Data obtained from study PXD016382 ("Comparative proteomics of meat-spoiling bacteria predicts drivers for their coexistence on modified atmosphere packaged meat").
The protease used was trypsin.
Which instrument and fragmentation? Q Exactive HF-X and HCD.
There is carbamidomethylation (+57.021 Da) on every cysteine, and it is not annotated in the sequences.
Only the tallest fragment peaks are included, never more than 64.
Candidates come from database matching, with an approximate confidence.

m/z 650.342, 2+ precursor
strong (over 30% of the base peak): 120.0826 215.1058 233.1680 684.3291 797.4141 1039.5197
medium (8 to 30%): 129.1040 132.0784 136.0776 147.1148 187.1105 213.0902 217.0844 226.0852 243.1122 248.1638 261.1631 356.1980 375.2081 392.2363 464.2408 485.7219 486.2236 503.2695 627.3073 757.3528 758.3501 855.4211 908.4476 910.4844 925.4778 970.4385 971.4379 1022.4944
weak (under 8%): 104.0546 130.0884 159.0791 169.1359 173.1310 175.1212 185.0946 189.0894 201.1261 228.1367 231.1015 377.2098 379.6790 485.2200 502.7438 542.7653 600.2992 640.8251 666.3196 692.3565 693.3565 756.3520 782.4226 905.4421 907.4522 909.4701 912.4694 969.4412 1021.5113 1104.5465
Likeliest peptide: FINQIGYSETK (99%)
PTMs: none
Chemical formula: C59H90N14O19
Theoretical neutral mass: 1298.6507 Da
Share of listed intensity explained: 64%
Bonds covered: 9 of 10
Organism: Carnobacterium maltaromaticum
Order not fixed by the main ion series: F1-I2
Fragment ions: immonium F 120.0826 | y1-H2O 129.1040 | y1-NH3 130.0884 | immonium Y 136.0776 | y1 147.1148 | int(SE-CO) 189.0894 | int(ET-H2O) 213.0902 | int(SE) 217.0844 | int(IN) 228.1367 | int(ET) 231.1015 | a2 233.1680 | int(NQ) 243.1122 | y2 248.1638 | b2 261.1631 | int(INQ) 356.1980 | b3 375.2081 | y3 377.2098 | y4 464.2408 | b4 503.2695 | y5 627.3073 | y6-H2O 666.3196 | y6 684.3291 | y7 797.4141 | y8-NH3 908.4476 | y8 925.4778 | y9-H2O 1021.5113 | y9-NH3 1022.4944 | y9 1039.5197